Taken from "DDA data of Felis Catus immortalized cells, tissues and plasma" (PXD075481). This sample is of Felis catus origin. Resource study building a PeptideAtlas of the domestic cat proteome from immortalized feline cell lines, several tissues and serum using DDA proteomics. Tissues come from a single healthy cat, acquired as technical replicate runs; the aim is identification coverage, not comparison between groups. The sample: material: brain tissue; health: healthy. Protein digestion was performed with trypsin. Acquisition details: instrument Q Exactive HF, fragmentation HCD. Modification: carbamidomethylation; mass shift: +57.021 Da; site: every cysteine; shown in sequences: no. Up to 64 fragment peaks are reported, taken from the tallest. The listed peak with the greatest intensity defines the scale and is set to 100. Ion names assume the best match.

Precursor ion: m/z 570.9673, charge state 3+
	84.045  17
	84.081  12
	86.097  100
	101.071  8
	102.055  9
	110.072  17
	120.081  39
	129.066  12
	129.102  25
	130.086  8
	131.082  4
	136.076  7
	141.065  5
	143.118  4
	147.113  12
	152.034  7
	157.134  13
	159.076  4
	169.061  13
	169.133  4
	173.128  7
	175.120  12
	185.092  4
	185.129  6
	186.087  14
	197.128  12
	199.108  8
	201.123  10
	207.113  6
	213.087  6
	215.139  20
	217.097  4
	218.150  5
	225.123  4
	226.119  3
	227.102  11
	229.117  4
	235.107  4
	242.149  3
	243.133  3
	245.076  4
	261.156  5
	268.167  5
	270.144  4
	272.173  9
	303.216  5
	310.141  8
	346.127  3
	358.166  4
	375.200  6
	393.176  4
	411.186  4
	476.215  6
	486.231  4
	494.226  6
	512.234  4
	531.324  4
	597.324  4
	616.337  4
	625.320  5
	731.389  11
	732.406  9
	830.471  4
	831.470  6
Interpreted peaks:
* 84.045 = E-H2O immonium
* 84.081 = K-NH3 immonium
* 86.097 = L/I immonium
* 101.071 = Q immonium
* 102.055 = a1
* 129.102 = y1-H2O
* 130.086 = y1-NH3
* 131.082 = y2++
* 147.113 = y1
* 215.139 = a2
* 225.123 = b2-H2O
* 243.133 = b2
* 261.156 = y2
* 310.141 = PPD internal
* 358.166 = y3-NH3
* 375.200 = y3
* 411.186 = PPDT internal
* 486.231 = y4-NH3
* 512.234 = PPDTT internal
* 616.337 = y5
* 625.320 = PPDTTL internal
Putative peptide: ELPPDTTLLDLQNNK
Estimated confidence: very likely
Also possible: none close
PTMs: none | Theoretical neutral mass: 1709.8836 Da | Precursor mass error: -2.0 ppm | Share of listed intensity explained: 45% | From protein: Decorin (DCN, A0ABI7XAI6) | Protein's organism: Felis catus | Observed mass: 1709.880 Da | Order not fixed by the main ion series: E1-L2, P3-D10, L11-Q12